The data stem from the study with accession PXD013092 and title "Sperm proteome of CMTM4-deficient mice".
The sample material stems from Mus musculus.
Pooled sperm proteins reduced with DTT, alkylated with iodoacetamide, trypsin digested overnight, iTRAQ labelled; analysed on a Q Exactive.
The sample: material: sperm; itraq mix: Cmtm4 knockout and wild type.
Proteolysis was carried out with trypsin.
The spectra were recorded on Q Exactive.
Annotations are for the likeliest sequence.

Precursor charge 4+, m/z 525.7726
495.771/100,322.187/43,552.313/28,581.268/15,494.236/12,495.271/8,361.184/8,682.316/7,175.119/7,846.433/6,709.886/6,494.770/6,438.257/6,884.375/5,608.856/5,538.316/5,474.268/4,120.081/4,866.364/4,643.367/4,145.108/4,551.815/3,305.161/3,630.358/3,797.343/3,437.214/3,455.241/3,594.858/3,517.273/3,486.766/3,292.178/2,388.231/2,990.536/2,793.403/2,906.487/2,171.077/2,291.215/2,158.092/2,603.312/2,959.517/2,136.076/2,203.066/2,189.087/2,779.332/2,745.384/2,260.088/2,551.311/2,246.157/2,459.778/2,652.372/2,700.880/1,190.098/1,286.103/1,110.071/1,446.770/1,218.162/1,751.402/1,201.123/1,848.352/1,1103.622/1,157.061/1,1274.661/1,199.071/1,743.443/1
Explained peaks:
mz,ion
175.119,y1 +R
322.187,y2 +F
437.214,y3 +D
494.236,y4 +G
581.268,y5 +S
682.316,y6 +T
797.343,y7 +D
884.375,y8 +S
246.157,b1 +[iTRAQ4plex]-T
361.184,b2 +D
474.268,b3 +L
603.312,b4 +E
438.257,b5 2+ +K[iTRAQ4plex]
990.536,b6 +D
495.771,b6 2+
1103.622,b7 +I
552.313,b7 2+
608.856,b8 2+ +I
652.372,b9 2+ +S
709.886,b10 2+ +D
158.092,y1-NH3
305.161,y2-NH3
779.332,y7-H2O
866.364,y8-H2O
486.766,b6-H2O 2+
643.367,b9-H2O 2+
700.880,b10-H2O 2+
751.402,b11-H2O 2+
218.162,a1
171.077,int(TS-H2O)
189.087,int(TS)
201.123,int(IS)
203.066,int(SD)
260.088,int(SGD)
388.231,int(K[iTRAQ4plex]D)
517.273,int(EK[iTRAQ4plex]D)
630.358,int(DLEK[iTRAQ4plex])
120.081,imm(F)
145.108,whole tag
ID: [iTRAQ4plex]-TDLEK[iTRAQ4plex]DIISDTSGDFR (near certain)
Mods: an iTRAQ 4-plex tag on the N-terminus and an iTRAQ 4-plex tag on K5
Elemental formula: C84[13C]6H146N22[15N]2O33
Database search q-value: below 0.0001
Source protein: Annexin A2 (Anxa2, P07356)
Order not shown by the fragments: none